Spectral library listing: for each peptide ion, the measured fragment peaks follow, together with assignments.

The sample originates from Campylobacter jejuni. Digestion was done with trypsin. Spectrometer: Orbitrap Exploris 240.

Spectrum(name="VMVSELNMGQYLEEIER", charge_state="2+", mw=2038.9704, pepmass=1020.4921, msms=[
    (169.097,0.14),
    (171.113,0.16),
    (175.119,0.47,"y1"),
    (183.150,0.13),
    (187.107,0.17),
    (188.231,0.16),
    (199.108,0.16),
    (199.181,0.15),
    (200.104,0.15),
    (200.139,0.37),
    (201.123,0.15),
    (203.084,0.87),
    (203.121,0.41,"a2"),
    (216.098,0.29),
    (227.103,0.32),
    (227.812,0.61),
    (227.828,0.35),
    (228.135,0.31),
    (231.116,0.65,"b2"),
    (242.151,0.16),
    (243.134,0.14),
    (284.196,0.15),
    (287.133,0.13,"y2-NH3"),
    (326.173,0.13),
    (330.185,0.19,"b3"),
    (339.204,0.18),
    (507.192,0.14),
    (525.267,0.17),
    (614.351,0.24),
    (615.355,0.25),
    (652.022,0.16),
    (671.047,0.21),
    (675.327,0.19,"y5"),
    (788.414,0.27,"y6"),
    (944.819,0.16),
    (951.484,0.38,"y7"),
    (952.473,0.15),
    (1008.827,0.13),
    (1079.536,0.25,"y8"),
    (1126.555,0.19),
    (1134.232,0.37),
    (1134.566,0.64),
    (1134.909,0.28),
    (1136.555,1.00,"y9"),
    (1169.690,0.15),
    (1174.553,0.13),
    (1181.524,0.27),
    (1190.597,0.15),
    (1191.788,0.13),
    (1240.630,0.14),
    (1267.606,0.51,"y10"),
    (1294.603,0.18),
    (1295.088,0.21),
    (1359.600,0.18),
    (1379.675,0.14),
    (1381.644,0.83,"y11"),
    (1394.638,0.17),
    (1408.121,0.17),
    (1494.736,0.37,"y12"),
    (1539.659,0.16),
    (1593.815,0.17),
    (1623.763,0.20,"b14"),
    (1710.817,0.33,"y14"),
    (1786.529,0.13)
])
P(correct): 99%

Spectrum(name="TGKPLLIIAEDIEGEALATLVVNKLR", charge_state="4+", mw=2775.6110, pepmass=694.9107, msms=[
    (173.092,0.08,"int(AT)"),
    (175.119,0.13,"y1"),
    (185.129,0.09,"int(IA)"),
    (199.180,0.08,"int(LL-CO)"),
    (201.087,0.16,"int(AE)"),
    (201.124,0.15),
    (203.084,0.16),
    (211.144,0.07,"int(PL)"),
    (227.175,0.11,"int(LL)"),
    (227.810,0.07),
    (227.825,0.12),
    (228.159,0.13),
    (245.077,0.08,"int(ED)"),
    (258.108,0.13,"int(GEA)"),
    (287.171,0.07,"b3"),
    (298.103,0.07,"int(AED-H2O)"),
    (305.700,0.07,"b6++"),
    (316.114,0.32,"int(AED)"),
    (324.228,0.13,"int(PLL)"),
    (341.244,0.10),
    (358.161,0.07,"int(EDI)"),
    (362.242,0.08,"b7++"),
    (369.140,0.10),
    (400.257,0.08),
    (409.318,0.07),
    (418.783,0.12,"b8++"),
    (429.198,0.11,"int(IAED)"),
    (437.313,0.15,"int(PLLI)"),
    (497.308,0.08,"b5"),
    (507.326,0.09,"y9++"),
    (509.885,0.09),
    (530.339,0.17,"y4"),
    (550.396,0.07,"int(PLLII)"),
    (563.870,0.10,"y10++"),
    (566.426,0.14),
    (599.889,0.08),
    (610.392,0.54,"b6"),
    (622.968,0.58),
    (629.407,0.28,"y5"),
    (686.500,0.29),
    (692.417,0.34,"y13++"),
    (723.476,1.00,"b7"),
    (728.477,0.32,"y6"),
    (747.937,0.13,"y14-H2O++"),
    (748.436,0.14,"y14-H2O++ isotope"),
    (756.938,0.35,"y14++"),
    (794.514,0.08),
    (813.479,0.10,"y15++"),
    (813.984,0.13,"y15++ isotope"),
    (836.558,0.34,"b8"),
    (841.563,0.26,"y7"),
    (870.995,0.19,"y16++"),
    (907.599,0.10,"b9"),
    (935.511,0.16,"y17++"),
    (942.609,0.50,"y8"),
    (971.035,0.17,"y18++"),
    (971.533,0.22,"y18++ isotope"),
    (1013.647,0.64,"y9"),
    (1032.745,0.07),
    (1126.730,0.29,"y10"),
    (1151.671,0.19,"b11"),
    (1197.769,0.25,"y11"),
    (1383.832,0.17,"y13"),
    (1512.889,0.11)
])
P(correct): 99%